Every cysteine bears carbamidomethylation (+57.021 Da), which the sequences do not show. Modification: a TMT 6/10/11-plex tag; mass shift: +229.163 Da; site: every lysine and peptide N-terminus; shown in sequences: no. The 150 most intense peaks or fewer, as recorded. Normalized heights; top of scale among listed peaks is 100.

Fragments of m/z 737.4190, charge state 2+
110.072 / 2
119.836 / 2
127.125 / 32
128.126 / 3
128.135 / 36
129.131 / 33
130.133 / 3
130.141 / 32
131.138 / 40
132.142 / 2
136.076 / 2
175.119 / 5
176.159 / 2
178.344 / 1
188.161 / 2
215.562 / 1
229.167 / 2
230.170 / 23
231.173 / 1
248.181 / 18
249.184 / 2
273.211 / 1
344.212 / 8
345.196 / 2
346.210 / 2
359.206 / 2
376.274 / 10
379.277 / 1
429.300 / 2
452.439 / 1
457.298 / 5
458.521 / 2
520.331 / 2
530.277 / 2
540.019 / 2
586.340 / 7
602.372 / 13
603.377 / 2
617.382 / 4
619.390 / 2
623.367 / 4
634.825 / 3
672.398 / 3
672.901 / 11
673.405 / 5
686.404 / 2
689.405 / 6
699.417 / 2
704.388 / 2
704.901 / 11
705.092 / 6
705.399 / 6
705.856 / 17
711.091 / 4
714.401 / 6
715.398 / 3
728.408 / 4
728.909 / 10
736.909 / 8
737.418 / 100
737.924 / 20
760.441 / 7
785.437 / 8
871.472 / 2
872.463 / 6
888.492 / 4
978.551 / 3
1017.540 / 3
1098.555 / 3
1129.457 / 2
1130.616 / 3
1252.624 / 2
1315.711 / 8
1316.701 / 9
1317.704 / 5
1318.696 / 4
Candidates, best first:
* NLEQASPEK | 0.99
Modified residues: only the fixed ones
Monoisotopic mass: 1472.8241 Da
Error: -0.4 ppm
Share of listed intensity explained: 71%
Protein match: AT-rich interactive domain-containing protein 4A (ARID4A, A0A8V0Z0L9)
Residues: 897-905
Taxon: Gallus gallus
Stretches of unproven order: P7-E8
Interpreted peaks:
127.125: tag reporter
128.126: tag reporter
128.135: tag reporter
129.131: tag reporter
130.133: tag reporter
130.141: tag reporter
131.138: tag reporter
132.142: tag reporter 13C
230.170: whole tag
231.173: whole tag 13C
344.212: b1
376.274: y1
429.300: a2
457.298: b2
586.340: b3
602.372: y3
603.377: y3 13C
686.404: a4
689.405: y4
714.401: b4
728.408: precursor-H2O^2
728.909: precursor-NH3^2
737.418: precursor^2
737.924: precursor^2 13C
760.441: y5
785.437: b5
871.472: y6-NH3
872.463: b6
888.492: y6
1017.540: y7
1098.555: b8
1130.616: y8

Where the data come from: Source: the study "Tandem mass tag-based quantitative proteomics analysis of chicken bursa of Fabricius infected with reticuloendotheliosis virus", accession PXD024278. The sample derives from Gallus gallus. Sample details: strain: specific-pathogen-free chicken; material: bursa of Fabricius; fraction: 5. The protease here was trypsin. For these measurements the instrument was Q Exactive Plus and fragmentation was done by HCD.